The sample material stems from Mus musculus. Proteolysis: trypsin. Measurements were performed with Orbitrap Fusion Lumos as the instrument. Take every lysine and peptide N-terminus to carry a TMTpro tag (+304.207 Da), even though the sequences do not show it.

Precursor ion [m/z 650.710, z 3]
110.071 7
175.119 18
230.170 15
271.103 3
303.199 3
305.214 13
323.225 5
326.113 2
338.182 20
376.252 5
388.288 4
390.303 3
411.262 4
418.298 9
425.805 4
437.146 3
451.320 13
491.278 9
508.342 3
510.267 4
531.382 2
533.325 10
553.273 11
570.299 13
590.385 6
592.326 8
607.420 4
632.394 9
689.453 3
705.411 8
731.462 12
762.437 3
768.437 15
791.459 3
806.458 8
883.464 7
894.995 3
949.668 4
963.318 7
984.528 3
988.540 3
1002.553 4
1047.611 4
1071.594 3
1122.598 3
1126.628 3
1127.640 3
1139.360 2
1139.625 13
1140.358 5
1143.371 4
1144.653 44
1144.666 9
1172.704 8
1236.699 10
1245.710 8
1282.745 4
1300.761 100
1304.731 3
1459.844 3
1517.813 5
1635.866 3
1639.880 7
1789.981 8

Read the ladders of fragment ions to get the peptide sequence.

Precursor record: m/z 650.710 | charge 3+ | neutral mass 1949.108 Da.

The y ladder begins at 19.018 (water plus a proton) and is read from the C-terminus:
y1 451.320: +432.302 = K(+304.21)
y2 607.420: +156.100 = R
y 1047.611: +440.191 = a gap, left open
y 1144.666: +97.055 = P
y 1245.710: +101.044 = T
y 1459.844: +214.134 = possibly L/I + T (order not shown)
From the last y ion up to MH+: 490.27 = possibly W, or A + D, or E + G, after taking off the terminal +304.21 (order not shown)

b ladder from the N-terminus, baseline proton = 1.007:
b1 376.252: +375.245 = A with the terminal +304.21
b2 491.278: +115.026 = D
b3 592.326: +101.048 = T
b4 705.411: +113.085 = L/I
b5 806.458: +101.047 = T

Result: ADTLTP[440.191]RK, incomplete where a mass is shown. Read L as L or I.

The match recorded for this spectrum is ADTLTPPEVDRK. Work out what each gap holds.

440.191: PEVD, 440.191 by calculation
Total: 1949.108 Da calculated, 1949.108 Da from the precursor.

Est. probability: 0.99
Peak labels:
305.21	cleaved tag
376.25	b1
411.26	y4²⁺
451.32	y1
491.28	b2
592.33	b3
607.42	y2
705.41	b4
806.46	b5
1047.61	y6
1127.64	y7-NH3
1144.67	y7
1245.71	y8
1459.84	y10